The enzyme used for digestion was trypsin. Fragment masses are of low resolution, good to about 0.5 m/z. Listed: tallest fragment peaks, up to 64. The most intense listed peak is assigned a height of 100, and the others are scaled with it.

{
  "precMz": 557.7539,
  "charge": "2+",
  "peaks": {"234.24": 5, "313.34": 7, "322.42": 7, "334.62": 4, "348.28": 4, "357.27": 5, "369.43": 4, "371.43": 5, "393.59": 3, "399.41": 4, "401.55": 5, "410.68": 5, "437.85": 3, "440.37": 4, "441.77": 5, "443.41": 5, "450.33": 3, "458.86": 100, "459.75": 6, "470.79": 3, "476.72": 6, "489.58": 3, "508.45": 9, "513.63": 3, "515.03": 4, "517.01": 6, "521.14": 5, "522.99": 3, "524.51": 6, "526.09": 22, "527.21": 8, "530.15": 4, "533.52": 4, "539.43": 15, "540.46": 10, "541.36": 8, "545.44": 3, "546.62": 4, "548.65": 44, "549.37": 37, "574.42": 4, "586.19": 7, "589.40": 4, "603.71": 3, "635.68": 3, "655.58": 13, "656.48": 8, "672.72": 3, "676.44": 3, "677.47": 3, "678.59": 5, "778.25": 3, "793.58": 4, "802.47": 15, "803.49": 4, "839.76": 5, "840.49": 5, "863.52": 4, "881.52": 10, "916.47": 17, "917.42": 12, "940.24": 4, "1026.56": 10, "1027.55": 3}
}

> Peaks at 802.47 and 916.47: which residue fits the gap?
Observed 114.00, residue mass 114.04, matched to asparagine (N).

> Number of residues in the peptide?
9 residues in total.

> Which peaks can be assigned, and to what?
mz,ion
458.86,y7++
548.65,prec-H2O++
526.09,y4
916.47,y7
802.47,y6
655.58,y5
917.42,y7 iso1
508.45,y8++ or y4-H2O
527.21,y4 iso1
322.42,y2
313.34,b3
443.41,b4-NH3
793.58,b7
803.49,y6 iso1
589.40,b5

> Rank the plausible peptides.
VVNM[Oxidation]EGM[Oxidation]FR
Confidence: 99%

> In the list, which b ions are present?
b3, b5 and b7.

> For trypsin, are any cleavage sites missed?
There are none.